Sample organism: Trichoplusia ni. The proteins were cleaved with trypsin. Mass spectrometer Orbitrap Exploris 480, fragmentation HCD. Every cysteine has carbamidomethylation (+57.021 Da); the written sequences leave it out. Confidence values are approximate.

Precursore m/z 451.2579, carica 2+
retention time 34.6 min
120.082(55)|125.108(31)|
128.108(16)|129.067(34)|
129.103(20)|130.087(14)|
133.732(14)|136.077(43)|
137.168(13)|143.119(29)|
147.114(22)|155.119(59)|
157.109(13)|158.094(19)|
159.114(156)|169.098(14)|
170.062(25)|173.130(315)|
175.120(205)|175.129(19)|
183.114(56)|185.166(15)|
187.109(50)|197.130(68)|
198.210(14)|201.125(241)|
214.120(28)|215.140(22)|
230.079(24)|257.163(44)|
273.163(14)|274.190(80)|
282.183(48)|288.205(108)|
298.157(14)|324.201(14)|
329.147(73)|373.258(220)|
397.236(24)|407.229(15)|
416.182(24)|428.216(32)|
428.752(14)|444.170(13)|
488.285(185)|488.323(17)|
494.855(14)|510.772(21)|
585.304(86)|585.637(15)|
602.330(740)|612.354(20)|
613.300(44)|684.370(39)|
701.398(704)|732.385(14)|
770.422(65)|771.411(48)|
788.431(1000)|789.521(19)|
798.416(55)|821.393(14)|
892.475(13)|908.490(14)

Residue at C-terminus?
Arginine (R).

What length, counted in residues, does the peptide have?
The peptide is 8 residues long.

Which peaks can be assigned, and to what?
ion	m/z
y1	175.12
y2	274.19
y3	373.26
y4	488.29
y5	602.33
y6	701.40
y7	788.43
b2	201.13
y1-H2O	157.11
y1-NH3	158.09
y2-NH3	257.16
y5-NH3	585.30
y6-NH3	684.37
y7-H2O	770.42
y7-NH3	771.41
b2-H2O	183.11
b3-H2O	282.18
a2	173.13
internal SV-CO	159.11
internal SV-H2O	169.10
internal SV	187.11
internal VN	214.12
internal ND	230.08
internal VND	329.15
internal SVND	416.18
internal VNDV	428.22

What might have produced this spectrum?
LSVNDVVR - firm, 99%

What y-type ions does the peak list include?
y1, y2, y3, y4, y5, y6 and y7.

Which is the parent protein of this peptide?
non-specific protein-tyrosine kinase (LOC113495033, A0A7E5VM51), residues 141 to 148.

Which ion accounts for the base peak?
m/z 788.431 is labelled y7, which refers to the last 7 residues (SVNDVVR), charge 1+.